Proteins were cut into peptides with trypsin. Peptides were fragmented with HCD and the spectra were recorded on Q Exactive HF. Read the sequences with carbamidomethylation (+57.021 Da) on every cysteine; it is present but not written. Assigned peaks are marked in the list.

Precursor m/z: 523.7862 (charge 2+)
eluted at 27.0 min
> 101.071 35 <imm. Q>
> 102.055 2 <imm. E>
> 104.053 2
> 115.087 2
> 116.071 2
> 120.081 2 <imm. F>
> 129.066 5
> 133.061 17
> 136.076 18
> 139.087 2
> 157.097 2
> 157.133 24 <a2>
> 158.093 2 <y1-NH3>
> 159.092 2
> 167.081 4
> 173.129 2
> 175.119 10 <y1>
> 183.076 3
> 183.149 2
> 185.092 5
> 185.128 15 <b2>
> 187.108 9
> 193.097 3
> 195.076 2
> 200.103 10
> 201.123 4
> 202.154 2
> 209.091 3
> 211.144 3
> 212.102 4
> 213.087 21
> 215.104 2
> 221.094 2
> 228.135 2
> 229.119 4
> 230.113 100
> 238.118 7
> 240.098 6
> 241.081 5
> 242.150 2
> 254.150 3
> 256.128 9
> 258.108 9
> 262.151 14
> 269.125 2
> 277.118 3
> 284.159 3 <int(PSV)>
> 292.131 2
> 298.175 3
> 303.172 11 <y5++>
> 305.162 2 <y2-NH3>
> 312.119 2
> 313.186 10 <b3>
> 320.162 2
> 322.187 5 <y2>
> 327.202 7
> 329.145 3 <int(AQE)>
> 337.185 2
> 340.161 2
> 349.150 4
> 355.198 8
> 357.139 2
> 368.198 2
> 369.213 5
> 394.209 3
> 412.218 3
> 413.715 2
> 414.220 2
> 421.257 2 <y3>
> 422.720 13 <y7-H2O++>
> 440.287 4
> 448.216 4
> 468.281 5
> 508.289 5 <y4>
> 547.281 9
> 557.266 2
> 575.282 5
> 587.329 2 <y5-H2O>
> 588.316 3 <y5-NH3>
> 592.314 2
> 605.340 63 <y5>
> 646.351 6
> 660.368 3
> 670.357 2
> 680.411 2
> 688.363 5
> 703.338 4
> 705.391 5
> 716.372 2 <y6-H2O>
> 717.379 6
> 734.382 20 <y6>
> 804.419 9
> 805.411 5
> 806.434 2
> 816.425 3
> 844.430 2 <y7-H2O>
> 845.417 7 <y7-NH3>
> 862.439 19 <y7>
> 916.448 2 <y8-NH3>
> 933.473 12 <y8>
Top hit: LAQEPSVFR (very high)
Modifications: none | Chemical formula: C47H75N13O14 | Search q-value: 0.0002 | Observed mass: 1045.558 Da | Order not fixed by the main ion series: none